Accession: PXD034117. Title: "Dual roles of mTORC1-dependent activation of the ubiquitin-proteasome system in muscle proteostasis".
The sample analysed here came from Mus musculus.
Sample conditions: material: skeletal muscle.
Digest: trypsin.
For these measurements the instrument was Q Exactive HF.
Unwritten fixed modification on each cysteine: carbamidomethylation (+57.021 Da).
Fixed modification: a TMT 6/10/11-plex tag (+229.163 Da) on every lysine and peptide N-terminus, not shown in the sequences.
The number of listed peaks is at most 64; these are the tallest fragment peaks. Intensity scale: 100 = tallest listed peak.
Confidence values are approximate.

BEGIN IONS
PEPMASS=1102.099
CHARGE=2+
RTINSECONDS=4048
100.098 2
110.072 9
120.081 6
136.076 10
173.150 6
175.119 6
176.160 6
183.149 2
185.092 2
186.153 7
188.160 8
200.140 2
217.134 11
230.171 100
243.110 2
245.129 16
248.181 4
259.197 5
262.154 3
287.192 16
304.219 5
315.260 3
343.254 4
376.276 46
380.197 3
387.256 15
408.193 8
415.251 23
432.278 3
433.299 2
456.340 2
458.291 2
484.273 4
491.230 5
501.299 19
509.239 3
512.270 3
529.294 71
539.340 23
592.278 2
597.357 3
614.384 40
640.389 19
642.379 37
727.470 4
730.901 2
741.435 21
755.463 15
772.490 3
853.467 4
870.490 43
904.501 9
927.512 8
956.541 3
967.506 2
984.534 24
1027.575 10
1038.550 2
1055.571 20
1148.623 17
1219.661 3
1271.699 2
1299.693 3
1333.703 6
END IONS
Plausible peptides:
#1 GQNILDGGAPFYTTYK: very high
Modifications: only the fixed ones | Intensity explained: 87% | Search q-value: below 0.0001 | Taxon: Mus musculus
Peaks accounted for: 120.081 (imm. F), 136.076 (imm. Y), 217.134 (int(PF-28)), 230.171 (tag ion), 243.110 (int(QN)), 245.129 (int(PF)), 259.197 (a1), 287.192 (b1), 376.276 (y1), 387.256 (a2), 408.193 (int(PFY)), 415.251 (b2), 501.299 (a3), 509.239 (int(PFYT)), 512.270 (b3-17), 529.294 (b3), 539.340 (y2), 614.384 (a4), 640.389 (y3), 642.379 (b4), 727.470 (a5), 741.435 (y4), 755.463 (b5), 853.467 (b6-17), 870.490 (b6), 904.501 (y5), 927.512 (b7), 956.541 (a8), 967.506 (b8-17), 984.534 (b8), 1027.575 (a9), 1038.550 (b9-17), 1055.571 (b9), 1148.623 (y7), 1219.661 (y8), 1271.699 (a11), 1299.693 (b11), 1333.703 (y10)